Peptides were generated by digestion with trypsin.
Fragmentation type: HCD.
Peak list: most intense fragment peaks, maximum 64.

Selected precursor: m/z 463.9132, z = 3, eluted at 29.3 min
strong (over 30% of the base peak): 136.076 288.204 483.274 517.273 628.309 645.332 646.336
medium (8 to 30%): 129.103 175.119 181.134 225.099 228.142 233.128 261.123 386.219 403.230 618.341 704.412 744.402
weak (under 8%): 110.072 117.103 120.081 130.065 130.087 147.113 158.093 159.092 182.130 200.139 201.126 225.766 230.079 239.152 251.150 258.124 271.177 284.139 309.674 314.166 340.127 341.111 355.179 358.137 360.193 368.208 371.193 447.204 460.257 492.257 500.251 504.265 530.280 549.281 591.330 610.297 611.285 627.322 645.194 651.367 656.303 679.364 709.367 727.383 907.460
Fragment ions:
y(1): 175.119
y(2): 288.204
y(3): 403.230
y(4): 517.273
y(5): 645.332
y(6): 744.402
y(7): 907.460
b(2): 200.139
b(3): 386.219
b(4): 483.274
b(5): 646.336
y(1)-NH3: 158.093
y(2)-NH3: 271.177
y(4)-NH3: 500.251
y(5)-H2O: 627.322
y(5)-NH3: 628.309
y(5)-H2O++: 314.166
b(2)-H2O: 182.130
b(3)-H2O: 368.208
a(5): 618.341
ND internal: 230.079
PY-CO internal: 233.128
AW internal: 258.124
PY internal: 261.123
WP internal: 284.139
AWP internal: 355.179
QND internal: 358.137
PYV internal: 360.193
WPY internal: 447.204
imm(Y): 136.076
imm(W): 159.092
Candidates:
  KAWPYVQNDLR (confidence 0.99)
Mods: none | Chemical formula: C64H96N18O17 | Theoretical neutral mass: 1388.7201 Da | Error: -1.7 ppm | Explained intensity: 76% | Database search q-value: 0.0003 | Precursor neutral mass: 1388.718 Da